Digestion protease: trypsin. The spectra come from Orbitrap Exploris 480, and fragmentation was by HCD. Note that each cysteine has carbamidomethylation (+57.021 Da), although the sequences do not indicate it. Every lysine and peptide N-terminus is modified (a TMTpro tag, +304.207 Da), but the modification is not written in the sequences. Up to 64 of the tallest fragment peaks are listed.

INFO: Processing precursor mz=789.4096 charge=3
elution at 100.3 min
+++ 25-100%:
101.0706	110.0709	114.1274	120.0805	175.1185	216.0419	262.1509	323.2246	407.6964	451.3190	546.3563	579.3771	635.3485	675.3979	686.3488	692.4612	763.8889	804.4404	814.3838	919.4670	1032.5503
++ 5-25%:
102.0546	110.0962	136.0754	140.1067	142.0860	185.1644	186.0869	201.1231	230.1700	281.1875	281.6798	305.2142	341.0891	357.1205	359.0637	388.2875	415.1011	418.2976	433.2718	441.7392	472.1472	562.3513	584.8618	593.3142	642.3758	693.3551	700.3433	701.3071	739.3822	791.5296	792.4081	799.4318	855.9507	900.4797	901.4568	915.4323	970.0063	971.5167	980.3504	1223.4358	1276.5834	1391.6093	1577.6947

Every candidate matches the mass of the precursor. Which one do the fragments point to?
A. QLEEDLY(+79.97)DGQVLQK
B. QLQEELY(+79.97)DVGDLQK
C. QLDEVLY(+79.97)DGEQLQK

(A)
In terms of matched b and y ions, the counts are 10 for A, 5 for B and 5 for C.

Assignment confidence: very strong
Fragment matches: 101.0706 [imm. Q] | 102.0546 [imm. E] | 136.0754 [imm. Y] | 216.0419 [imm. Y(ph)] | 281.6798 [y2-NH3^2+] | 305.2142 [intact tag] | 433.2718 [b1] | 451.3190 [y1] | 472.1472 [int DLY(+79.97)] | 546.3563 [b2] | 562.3513 [y2-NH3] | 579.3771 [y2] | 675.3979 [b3] | 692.4612 [y3] | 791.5296 [y4] | 804.4404 [b4] | 901.4568 [b5-H2O] | 919.4670 [b5] | 1032.5503 [b6]